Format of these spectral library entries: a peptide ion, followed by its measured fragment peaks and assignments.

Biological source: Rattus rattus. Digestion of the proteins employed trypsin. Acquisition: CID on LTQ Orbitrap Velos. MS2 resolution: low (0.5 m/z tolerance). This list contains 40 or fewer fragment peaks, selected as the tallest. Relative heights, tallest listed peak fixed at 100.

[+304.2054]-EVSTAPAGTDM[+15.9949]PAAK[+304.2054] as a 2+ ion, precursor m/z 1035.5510
434.3=17.2 = b1|451.4=6.7 = y1|533.3=12.5 = b2|620.4=4.6 = b3|690.6=9.8 = y4|703.6=9.2 = b4-H2O|721.6=6.9 = b4|748.4=8.4|773.6=18.2|774.6=23.7 = b5-H2O|
775.5=7.2 = b5-H2O iso1|792.5=35.7 = b5|793.6=8.7 = b5 iso1|837.5=17.8 = y5|994.7=6.9|1003.7=100.0|1004.6=17.9|1214.7=24.0|1215.7=13.2|1233.6=20.4 = b10|
1234.8=14.8 = b10 iso1|1278.7=38.5 = y10|1279.6=12.0 = y10 iso1|1280.7=5.5|1349.8=5.8 = y11|1350.8=5.1 = y11 iso1|1381.7=6.1|1475.0=4.8|1537.9=10.4 = y13|1548.8=4.9 = b13|
1572.8=4.9|1619.7=6.9 = b14|1620.8=4.6 = b14 iso1|1637.7=8.0|1638.9=5.6|1701.9=6.5|1702.9=8.7|1766.0=12.9|1767.0=9.5|1767.9=4.6
Conf.: very strong, 99%

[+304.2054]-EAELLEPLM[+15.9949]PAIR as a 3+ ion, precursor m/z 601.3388
322.3=10.3|356.3=7.1|358.3=9.7|374.4=15.4 = b4++|407.5=74.5 = y7++|419.7=7.1|430.9=39.1 = b5++|435.4=18.5|456.4=31.5 = y4|469.3=8.3|
471.9=14.8 = y8++|495.4=32.1 = b6++|504.5=9.6|512.9=7.2|518.8=8.8|539.4=11.7|549.4=7.3|552.5=7.8|558.3=6.8|564.2=11.8|
573.4=12.6|634.4=22.4 = b3|650.9=8.6|668.4=12.2|674.1=12.9 = b9++|685.4=38.2|686.5=16.4|691.1=8.1|724.7=11.3|747.4=70.9 = b4|
748.6=18.4 = b4 iso1|755.7=11.4|757.0=7.5|813.6=100.0 = y7|814.7=61.6|860.6=30.5 = b5|861.6=7.4 = b5 iso1|942.6=17.4 = y8|989.6=45.7 = b6|990.6=15.0 = b6 iso1
Conf.: very strong, 99%

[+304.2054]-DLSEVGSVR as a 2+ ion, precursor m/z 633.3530
201.2=9.9|418.3=10.0 = y4|420.3=100.0 = b1|421.3=10.1 = b1 iso1|451.3=25.1|482.7=32.6|483.3=13.1|517.4=70.2 = y5|518.4=14.1 = y5 iso1|526.4=26.6|
533.3=12.7 = b2|537.6=10.9|557.6=17.8|580.5=19.6|584.3=12.9|594.4=8.8|596.0=11.3|598.3=8.9|602.2=14.6|605.4=11.5|
646.4=9.8 = y6|661.4=9.2|694.5=20.1|724.9=12.0|731.5=10.7 = b4-H2O|733.5=33.9 = y7|734.5=9.8 = y7 iso1|749.5=34.3 = b4|797.9=11.8|817.5=15.1|
846.5=98.3 = y8|847.6=34.3 = y8 iso1|848.5=13.8|961.6=86.0|962.6=45.3|1047.6=11.9|1074.6=11.0|1119.6=11.5|1121.6=11.5|1123.6=14.6
Conf.: very strong, 99%

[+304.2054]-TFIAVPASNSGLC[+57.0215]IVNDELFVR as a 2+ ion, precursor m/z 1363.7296
388.3=3.6|507.3=3.2|534.4=3.7 = y4|535.3=6.5 = b2-H2O|553.3=12.1 = b2|638.4=8.0 = a3|648.5=3.5 = b3-H2O|663.4=11.8 = y5|664.4=4.0 = y5 iso1|666.5=21.6 = b3|
667.5=5.6 = b3 iso1|709.6=2.9 = a4|719.5=3.8 = b4-H2O|737.5=44.0 = b4|738.5=9.2 = b4 iso1|808.6=6.4 = a5|818.6=4.3|836.6=39.9 = b5|837.6=13.4 = b5 iso1|892.6=4.6 = y7|
991.6=3.5 = y8|1264.6=5.2|1434.6=3.5 = y12|1435.8=3.1 = y12 iso1|1521.7=4.3 = y13|1522.8=3.4 = y13 iso1|1635.8=3.1 = y14|1636.9=3.5 = y14 iso1|1722.8=4.5 = y15|1723.9=4.7 = y15 iso1|
1793.9=3.0 = y16|1873.9=9.4 = y17-NH3|1875.0=9.3 = y17-NH3 iso1|1876.0=3.4|1891.0=100.0 = y17|1892.0=97.1 = y17 iso1|1893.0=38.1|1989.7=6.7|1990.6=9.6|1991.6=4.4
Conf.: very strong, 99%